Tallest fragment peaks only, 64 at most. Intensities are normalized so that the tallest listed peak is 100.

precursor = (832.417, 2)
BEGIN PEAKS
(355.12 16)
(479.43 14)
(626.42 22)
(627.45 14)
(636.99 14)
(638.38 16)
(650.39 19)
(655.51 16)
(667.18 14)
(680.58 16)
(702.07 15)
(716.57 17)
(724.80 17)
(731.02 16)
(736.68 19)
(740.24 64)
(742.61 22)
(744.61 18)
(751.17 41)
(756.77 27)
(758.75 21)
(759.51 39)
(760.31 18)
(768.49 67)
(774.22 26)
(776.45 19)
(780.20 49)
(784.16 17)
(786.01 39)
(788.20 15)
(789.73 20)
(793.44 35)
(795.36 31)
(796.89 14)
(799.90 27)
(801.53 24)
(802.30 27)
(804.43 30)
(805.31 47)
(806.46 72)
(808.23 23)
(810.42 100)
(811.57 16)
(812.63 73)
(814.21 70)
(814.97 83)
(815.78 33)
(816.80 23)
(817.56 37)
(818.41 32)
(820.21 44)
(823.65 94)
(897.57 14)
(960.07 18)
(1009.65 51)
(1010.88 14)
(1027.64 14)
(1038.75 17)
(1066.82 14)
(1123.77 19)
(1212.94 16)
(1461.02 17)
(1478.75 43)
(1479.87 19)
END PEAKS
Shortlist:
#1 (cam)-KPEENPASKFSSASK (prob. 25%)
#2 K(cam)PEENPASKFSSASK (prob. 20%)
#3 KPEE(cam)NPASKFSSASK (prob. 15%)
#4 KPE(cam)ENPASKFSSASK (prob. 5%)
#5 another sequence or form (prob. 35%)
The fragments leave the site open.
Measured neutral mass: 1662.819 Da
Fragment assignments, taking the likeliest candidate: {"parent-H2O++": 823.65, "y14++": 740.24, "y10+": 1009.65, "y14+": 1478.75, "b14++": 759.51, "y6+": 626.42, "y14+ 13C": 1479.87, "y11+": 1123.77, "b9+": 1038.75, "b12++": 680.58, "b5-NH3+": 638.38, "b5+": 655.51, "y5+": 479.43}

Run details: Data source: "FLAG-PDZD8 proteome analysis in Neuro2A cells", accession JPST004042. The biological source of the sample is Mus musculus. Sample conditions: strain: Neuro2A; material: cells; extract: anti-FLAG immunoprecipitate, SDS-PAGE separated. Digestion protease: trypsin. Spectrometer: LTQ Orbitrap. Fragment m/z values are accurate only to about 0.5.